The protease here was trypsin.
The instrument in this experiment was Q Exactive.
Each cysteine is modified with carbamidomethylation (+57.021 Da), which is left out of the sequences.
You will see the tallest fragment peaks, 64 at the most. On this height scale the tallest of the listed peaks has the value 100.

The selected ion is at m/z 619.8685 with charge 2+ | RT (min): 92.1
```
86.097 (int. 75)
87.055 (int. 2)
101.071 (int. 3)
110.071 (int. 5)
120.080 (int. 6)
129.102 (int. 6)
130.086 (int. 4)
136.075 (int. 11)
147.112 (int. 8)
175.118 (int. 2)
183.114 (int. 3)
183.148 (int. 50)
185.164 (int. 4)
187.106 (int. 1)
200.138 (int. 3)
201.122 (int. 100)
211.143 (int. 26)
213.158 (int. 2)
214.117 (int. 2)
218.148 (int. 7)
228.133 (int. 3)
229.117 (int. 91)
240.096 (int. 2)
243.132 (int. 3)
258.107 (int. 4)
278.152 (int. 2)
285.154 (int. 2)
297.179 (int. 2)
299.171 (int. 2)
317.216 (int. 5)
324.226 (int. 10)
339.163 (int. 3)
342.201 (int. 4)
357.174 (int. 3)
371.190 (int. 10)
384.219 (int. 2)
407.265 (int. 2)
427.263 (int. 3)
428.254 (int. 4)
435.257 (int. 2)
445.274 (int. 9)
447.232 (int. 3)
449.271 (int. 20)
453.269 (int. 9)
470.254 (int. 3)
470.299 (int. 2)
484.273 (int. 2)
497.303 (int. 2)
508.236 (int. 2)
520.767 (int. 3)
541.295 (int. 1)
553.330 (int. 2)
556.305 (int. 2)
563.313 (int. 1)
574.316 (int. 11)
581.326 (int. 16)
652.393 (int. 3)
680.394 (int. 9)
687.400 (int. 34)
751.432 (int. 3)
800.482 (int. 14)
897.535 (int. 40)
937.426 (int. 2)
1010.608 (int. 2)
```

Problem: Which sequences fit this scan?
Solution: DLLPILEQVAK [99%]

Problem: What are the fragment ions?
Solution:
86.097 imm L/I
101.071 imm Q
129.102 y1-H2O
130.086 y1-NH3
147.112 y1
183.148 internal LP-CO
200.138 y2-H2O
201.122 a2
211.143 internal LP
218.148 y2
228.133 internal QV
229.117 b2
240.096 internal EQ-H2O
243.132 internal LE
258.107 internal EQ
299.171 internal QVA
317.216 y3
324.226 internal LLP
339.163 internal EQV-H2O
342.201 b3
357.174 internal EQV
371.190 internal LEQ
427.263 y4-H2O
445.274 y4
449.271 y8 2+
453.269 internal PILE
484.273 internal ILEQ
497.303 y9-NH3 2+
556.305 y5-H2O
574.316 y5
581.326 internal PILEQ
680.394 internal PILEQV
687.400 y6
800.482 y7
897.535 y8

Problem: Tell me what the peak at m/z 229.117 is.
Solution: Ion b2 is the peak at m/z 229.117: the first 2 residues (DL), charge 1+.

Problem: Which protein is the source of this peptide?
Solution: Chaperonin GroEL (groEL, A0A0K2G9S5), residues 231 to 241.